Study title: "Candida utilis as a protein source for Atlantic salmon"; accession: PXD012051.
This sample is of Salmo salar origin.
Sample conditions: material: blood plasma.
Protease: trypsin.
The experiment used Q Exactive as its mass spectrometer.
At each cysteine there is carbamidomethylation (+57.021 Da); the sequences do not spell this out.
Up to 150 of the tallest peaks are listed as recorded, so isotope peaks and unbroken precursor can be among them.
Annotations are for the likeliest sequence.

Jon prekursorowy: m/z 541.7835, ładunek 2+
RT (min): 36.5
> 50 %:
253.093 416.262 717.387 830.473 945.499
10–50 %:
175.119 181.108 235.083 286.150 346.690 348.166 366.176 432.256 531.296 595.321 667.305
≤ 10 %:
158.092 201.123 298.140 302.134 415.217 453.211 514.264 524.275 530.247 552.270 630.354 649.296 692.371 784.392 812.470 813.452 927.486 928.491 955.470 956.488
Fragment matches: y1-NH3 (158.092) | y1 (175.119) | internal IS (201.123) | b2-H2O (235.083) | b2 (253.093) | y2-NH3 (286.150) | internal SVD (302.134) | b3-H2O (348.166) | b3 (366.176) | internal DISV (415.217) | y3 (416.262) | b4 (453.211) | y4-NH3 (514.264) | y5 (630.354) | b6-H2O (649.296) | b6 (667.305) | y6 (717.387) | y7-H2O (812.470) | y7-NH3 (813.452) | y7 (830.473) | y8-H2O (927.486) | y8 (945.499)
Sequence: HDISVDIQR
Match confidence: 0.99
Formula: C45H75N15O16
Calculated mass: 1081.5516 Da
Precursor error: +0.8 ppm
Matched intensity: 84%
Backbone bonds with an ion: 6 of 8
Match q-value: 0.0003
Precursor neutral mass: 1081.552 Da
Order taken from the database: V5-D6, I7-Q8